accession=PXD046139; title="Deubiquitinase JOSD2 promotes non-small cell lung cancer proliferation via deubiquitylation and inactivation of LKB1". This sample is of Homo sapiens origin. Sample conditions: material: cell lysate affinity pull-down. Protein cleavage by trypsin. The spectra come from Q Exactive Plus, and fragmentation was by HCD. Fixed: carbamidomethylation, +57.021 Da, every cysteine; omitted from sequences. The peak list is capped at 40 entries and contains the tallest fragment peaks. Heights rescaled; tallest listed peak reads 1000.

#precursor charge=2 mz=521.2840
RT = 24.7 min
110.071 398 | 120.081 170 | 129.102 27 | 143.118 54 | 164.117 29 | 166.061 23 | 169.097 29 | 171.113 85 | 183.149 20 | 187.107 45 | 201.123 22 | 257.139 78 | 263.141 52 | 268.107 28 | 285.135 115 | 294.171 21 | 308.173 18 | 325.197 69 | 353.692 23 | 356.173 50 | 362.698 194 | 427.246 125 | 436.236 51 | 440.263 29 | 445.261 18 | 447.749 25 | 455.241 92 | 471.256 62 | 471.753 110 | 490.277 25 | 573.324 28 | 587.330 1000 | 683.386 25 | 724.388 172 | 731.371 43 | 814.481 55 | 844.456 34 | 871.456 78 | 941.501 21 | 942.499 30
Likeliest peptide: VAFHPARPF 99%
Modifications: none
Elemental formula: C51H72N14O10
Precursor mass error: -2.1 ppm
Explained intensity: 84%
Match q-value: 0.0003
From protein: Ribosome biogenesis protein BOP1 (BOP1, Q14137)
Location: 585-593
Protein's organism: Homo sapiens
Order taken from the database: A6-R7, P8-F9
Ion assignments: {"587.330": "y5", "110.071": "Imm-H", "362.698": "y6^2+", "724.388": "y6", "120.081": "Imm-F", "427.246": "a4", "285.135": "internal FH", "471.753": "y8^2+", "455.241": "b4", "171.113": "b2", "257.139": "internal FH-CO", "871.456": "y7", "325.197": "internal PAR", "143.118": "a2", "263.141": "y2", "436.236": "y7^2+", "356.173": "internal AFH", "942.499": "y8", "169.097": "internal PA", "490.277": "y4", "294.171": "y5^2+"}